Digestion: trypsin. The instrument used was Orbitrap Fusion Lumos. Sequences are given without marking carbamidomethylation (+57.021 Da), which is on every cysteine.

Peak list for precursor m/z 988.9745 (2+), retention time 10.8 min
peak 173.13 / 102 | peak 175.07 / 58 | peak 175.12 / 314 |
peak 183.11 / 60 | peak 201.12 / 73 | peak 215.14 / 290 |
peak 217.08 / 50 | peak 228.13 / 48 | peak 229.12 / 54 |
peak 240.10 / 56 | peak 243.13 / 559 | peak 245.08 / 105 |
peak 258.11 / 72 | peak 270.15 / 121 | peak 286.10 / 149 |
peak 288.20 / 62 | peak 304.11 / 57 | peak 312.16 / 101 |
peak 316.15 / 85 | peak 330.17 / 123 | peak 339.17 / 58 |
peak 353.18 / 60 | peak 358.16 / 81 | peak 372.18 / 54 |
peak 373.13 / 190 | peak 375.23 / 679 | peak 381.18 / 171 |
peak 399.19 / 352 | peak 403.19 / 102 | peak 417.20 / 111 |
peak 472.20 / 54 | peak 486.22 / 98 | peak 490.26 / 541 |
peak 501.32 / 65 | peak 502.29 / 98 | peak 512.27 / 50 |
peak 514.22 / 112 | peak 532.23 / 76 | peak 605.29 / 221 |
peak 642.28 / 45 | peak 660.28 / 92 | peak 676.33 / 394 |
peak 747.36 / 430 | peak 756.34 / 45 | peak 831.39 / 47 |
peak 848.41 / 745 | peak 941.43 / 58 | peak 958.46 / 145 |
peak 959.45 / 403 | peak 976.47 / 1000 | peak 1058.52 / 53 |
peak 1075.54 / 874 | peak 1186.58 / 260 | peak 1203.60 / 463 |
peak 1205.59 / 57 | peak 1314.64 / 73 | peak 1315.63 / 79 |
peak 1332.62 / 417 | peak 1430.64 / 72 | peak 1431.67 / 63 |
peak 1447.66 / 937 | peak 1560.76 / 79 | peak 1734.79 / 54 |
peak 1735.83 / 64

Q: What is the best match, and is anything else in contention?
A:
1. IESSIDEQVQTAADDSLR: almost certain

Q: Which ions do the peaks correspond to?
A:
173.13 int SI-CO
175.07 int SS
175.12 y1
183.11 int SI-H2O
201.12 int SI
215.14 a2
217.08 int ES
228.13 int QV
229.12 int ID
240.10 int EQ-H2O
243.13 b2
245.08 int DE
258.11 int EQ
286.10 int ESS-H2O
288.20 y2
304.11 int ESS
312.16 b3-H2O
316.15 int SID
330.17 b3
358.16 int IDE
373.13 int DEQ
375.23 y3
399.19 b4-H2O
403.19 int SSID
417.20 b4
472.20 int DEQV
486.22 int IDEQ
490.26 y4
512.27 b5-H2O
605.29 y5
676.33 y6
747.36 y7
756.34 b7-H2O
848.41 y8
958.46 y9-H2O
959.45 y9-NH3
976.47 y9
1058.52 y10-NH3
1075.54 y10
1203.60 y11
1332.62 y12
1430.64 y13-NH3
1447.66 y13
1560.76 y14

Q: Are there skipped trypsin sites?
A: No, none.

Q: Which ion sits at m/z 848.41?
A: m/z 848.41 is labelled y8, which refers to the last 8 residues (TAADDSLR), charge 1+.

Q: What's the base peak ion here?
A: m/z 976.47 is assigned as y9, that is, the last 9 residues (QTAADDSLR), charge 1+.